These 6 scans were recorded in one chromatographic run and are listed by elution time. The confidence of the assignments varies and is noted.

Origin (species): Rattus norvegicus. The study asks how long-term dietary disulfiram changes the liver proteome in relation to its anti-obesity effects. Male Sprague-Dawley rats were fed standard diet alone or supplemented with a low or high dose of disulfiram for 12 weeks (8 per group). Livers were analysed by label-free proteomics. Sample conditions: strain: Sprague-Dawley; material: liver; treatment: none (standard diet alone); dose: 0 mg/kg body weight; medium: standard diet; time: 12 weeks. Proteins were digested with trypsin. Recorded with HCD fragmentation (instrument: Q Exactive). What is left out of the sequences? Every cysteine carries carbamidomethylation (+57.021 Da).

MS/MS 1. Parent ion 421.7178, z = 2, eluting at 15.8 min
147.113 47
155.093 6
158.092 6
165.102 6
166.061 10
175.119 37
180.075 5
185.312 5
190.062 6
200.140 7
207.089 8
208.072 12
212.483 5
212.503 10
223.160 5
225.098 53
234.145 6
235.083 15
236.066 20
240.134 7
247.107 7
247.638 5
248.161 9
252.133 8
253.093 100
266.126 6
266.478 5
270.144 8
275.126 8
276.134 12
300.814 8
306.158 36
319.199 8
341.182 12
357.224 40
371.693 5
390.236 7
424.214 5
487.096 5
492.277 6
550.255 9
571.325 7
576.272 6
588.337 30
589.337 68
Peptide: unknown

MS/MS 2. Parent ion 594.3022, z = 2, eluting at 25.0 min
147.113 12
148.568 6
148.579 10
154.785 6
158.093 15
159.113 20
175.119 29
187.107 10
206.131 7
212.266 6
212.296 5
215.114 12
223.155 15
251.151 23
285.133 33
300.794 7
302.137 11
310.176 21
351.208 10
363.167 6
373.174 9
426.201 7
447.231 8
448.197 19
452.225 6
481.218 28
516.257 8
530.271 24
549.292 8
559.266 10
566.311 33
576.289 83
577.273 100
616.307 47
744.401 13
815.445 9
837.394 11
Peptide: SVDAAKPGASER, fairly confident, 90%
Calculated mass: 1186.5942 Da
Peak identities: 158.09 = y1-NH3, 159.11 = a2, 175.12 = y1, 187.11 = b2, 302.14 = b3, 373.17 = b4, 426.20 = b5-H2O, 616.31 = y6, 744.40 = y7, 815.45 = y8

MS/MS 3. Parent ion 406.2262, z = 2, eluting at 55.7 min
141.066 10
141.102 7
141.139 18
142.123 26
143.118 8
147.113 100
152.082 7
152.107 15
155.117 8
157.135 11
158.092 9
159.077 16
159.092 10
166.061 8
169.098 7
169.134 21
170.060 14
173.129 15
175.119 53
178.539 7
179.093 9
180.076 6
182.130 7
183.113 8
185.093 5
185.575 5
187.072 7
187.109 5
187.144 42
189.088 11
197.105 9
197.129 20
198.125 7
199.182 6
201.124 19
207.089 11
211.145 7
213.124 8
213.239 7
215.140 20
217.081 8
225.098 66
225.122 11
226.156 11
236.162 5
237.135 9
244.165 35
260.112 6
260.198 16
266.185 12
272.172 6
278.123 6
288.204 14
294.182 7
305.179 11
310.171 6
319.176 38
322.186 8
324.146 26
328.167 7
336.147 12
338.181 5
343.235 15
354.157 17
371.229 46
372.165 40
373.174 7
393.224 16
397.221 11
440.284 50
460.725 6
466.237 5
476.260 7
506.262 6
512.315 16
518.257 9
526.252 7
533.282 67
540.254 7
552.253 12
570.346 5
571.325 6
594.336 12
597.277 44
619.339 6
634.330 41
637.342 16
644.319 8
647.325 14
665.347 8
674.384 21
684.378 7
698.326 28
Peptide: no peptide assigned

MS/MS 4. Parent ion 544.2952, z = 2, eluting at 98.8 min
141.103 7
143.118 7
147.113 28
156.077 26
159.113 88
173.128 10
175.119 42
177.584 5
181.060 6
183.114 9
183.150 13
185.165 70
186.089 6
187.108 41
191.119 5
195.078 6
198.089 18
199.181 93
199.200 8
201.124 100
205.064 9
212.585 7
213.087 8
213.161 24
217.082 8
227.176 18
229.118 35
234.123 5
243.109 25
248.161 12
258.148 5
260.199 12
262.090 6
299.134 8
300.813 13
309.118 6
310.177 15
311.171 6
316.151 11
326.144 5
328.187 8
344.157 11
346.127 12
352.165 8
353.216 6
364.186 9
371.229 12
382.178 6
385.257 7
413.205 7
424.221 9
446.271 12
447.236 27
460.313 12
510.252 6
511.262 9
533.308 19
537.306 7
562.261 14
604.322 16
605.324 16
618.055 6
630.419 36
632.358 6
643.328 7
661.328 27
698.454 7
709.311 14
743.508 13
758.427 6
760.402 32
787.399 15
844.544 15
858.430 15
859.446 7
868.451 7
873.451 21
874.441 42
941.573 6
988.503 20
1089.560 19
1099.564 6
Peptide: no peptide assigned

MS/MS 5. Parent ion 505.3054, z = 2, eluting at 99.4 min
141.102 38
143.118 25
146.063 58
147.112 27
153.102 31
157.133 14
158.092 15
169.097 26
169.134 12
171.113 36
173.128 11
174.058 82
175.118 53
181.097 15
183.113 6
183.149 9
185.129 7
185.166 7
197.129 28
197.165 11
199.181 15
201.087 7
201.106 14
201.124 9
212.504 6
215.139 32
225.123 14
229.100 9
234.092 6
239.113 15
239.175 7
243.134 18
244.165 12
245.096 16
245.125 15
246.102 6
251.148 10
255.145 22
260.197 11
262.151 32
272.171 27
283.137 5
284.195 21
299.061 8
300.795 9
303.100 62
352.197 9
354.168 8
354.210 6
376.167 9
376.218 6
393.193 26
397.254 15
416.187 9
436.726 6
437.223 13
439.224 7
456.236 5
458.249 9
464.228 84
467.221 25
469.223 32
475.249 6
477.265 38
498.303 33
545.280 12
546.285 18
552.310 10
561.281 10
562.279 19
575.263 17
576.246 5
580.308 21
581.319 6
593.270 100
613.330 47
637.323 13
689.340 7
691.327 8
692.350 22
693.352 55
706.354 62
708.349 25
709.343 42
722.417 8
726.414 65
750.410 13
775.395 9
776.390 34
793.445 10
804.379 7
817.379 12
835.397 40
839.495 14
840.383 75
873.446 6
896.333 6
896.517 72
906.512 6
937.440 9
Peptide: no confident match

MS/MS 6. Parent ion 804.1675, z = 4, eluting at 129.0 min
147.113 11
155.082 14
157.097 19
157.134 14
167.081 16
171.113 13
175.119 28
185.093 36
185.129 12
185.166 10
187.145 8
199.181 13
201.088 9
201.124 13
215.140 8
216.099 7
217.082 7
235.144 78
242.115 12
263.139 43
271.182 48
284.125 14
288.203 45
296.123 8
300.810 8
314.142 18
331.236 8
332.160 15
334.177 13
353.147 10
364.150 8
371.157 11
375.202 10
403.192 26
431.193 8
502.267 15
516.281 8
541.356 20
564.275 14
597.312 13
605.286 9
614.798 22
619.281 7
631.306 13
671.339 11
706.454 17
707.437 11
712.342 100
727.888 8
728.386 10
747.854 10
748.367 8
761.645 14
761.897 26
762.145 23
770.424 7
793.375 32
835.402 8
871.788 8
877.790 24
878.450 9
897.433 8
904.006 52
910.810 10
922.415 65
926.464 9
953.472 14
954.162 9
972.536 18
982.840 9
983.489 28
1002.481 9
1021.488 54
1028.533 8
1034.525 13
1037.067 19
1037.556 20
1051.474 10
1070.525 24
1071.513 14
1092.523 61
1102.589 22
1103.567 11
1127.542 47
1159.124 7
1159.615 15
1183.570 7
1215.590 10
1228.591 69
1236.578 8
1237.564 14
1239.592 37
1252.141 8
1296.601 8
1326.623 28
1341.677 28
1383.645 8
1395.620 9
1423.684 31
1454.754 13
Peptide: IGPSEVENALMEHPAVVETAVISSPDPIRR, fairly confident, 90%
Calculated mass: 3212.6500 Da
Peak identities: 171.11 = b2, 175.12 = y1, 242.12 = internal GPS, 271.18 = y4^2, 371.16 = internal GPSE, 541.36 = y4, 712.34 = b7, 761.65 = y28^4, 761.90 = y28^4 iso1, 762.15 = y28^4 iso2, 770.42 = y14^2, 877.79 = y24^3, 878.45 = b17-H2O^2, 897.43 = b9, 904.01 = y17^2, 910.81 = y25^3, 972.54 = y18^2, 982.84 = y27^3, 1002.48 = b19^2, 1028.53 = y19-NH3^2, 1037.07 = y19^2, 1102.59 = y20^2, 1159.12 = y21^2
Looks chimeric with: IAPSFAVESMEDALK (2+), giving 147.11 = y1, 185.13 = b2, 331.24 = y3, 516.28 = b5, 793.38 = y7, 922.42 = y8, 1021.49 = y9, 1092.52 = y10, 1239.59 = y11, 1326.62 = y12, 1423.68 = y13